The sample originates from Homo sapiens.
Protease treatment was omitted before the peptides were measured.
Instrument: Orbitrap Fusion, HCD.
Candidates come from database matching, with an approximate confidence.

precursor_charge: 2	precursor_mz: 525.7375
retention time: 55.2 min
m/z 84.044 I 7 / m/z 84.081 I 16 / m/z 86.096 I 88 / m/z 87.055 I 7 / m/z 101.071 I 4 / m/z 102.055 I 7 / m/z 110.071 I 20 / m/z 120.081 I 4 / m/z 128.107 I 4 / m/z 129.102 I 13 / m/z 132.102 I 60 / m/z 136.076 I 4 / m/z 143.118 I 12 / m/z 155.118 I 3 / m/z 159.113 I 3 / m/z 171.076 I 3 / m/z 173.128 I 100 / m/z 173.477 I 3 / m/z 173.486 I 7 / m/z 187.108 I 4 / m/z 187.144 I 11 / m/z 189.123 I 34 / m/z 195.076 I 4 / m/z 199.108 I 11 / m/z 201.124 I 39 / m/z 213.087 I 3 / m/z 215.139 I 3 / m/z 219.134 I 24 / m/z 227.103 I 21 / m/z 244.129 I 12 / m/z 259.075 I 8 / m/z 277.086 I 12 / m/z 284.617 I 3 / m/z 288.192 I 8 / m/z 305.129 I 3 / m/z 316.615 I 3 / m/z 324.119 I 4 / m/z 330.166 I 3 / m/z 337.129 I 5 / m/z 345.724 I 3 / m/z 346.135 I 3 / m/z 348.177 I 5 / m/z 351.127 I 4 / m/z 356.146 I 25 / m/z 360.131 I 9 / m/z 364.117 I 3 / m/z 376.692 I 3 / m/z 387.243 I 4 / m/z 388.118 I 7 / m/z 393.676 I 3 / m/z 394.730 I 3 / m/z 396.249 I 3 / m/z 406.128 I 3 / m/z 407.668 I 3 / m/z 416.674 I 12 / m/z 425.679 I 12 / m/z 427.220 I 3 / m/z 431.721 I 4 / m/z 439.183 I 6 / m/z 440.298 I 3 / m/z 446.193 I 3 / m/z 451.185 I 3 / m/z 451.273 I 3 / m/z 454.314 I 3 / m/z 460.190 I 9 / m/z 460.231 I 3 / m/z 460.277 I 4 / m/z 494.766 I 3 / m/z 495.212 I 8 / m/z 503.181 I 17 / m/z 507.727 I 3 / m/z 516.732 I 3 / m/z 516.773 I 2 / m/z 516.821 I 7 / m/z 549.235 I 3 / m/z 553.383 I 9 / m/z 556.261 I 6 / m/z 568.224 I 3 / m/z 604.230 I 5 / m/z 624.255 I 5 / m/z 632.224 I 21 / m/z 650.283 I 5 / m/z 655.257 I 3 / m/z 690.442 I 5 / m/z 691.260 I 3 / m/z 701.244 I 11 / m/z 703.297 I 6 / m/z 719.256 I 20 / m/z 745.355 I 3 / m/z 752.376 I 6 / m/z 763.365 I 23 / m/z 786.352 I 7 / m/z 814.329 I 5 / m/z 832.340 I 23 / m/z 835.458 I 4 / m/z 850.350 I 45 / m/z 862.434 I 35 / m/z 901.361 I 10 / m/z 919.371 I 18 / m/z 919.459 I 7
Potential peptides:
* SLPEEM(ox)ESL	0.99
Molecular formula: C43H71N9O19S; Share of listed intensity explained: 59%; Bonds covered: 6 of 8; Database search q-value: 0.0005; Protein: Leucine-rich repeat-containing protein 40 (LRRC40, Q9H9A6); Residues: 486-494
Ions assigned:
a2 173.128
immonium L/I 86.096
y1 132.102
y7 850.350
b2 201.124
int PEE 356.146
y2 219.134
b7 832.340
int PE 227.103
int PEEM(ox)E 632.224
int PEEM(ox)ES 719.256
b8 919.371
int PEEM(ox) 503.181
int EM(ox) 277.086
int PE-CO 199.108
b8-H2O 901.361
int EM(ox)-H2O 259.075
y4 495.212
int EEM(ox)-H2O 388.118
immonium E 102.055
y7-CH4SO 786.352
immonium E-H2O 84.044
b6 703.297
b5 556.261
y3 348.177
b7-H2O 814.329
y5 624.255
precursor-H2O²⁺ 516.732
int M(ox)ES 364.117
b4 427.220
y3-H2O 330.166
int EEM(ox) 406.128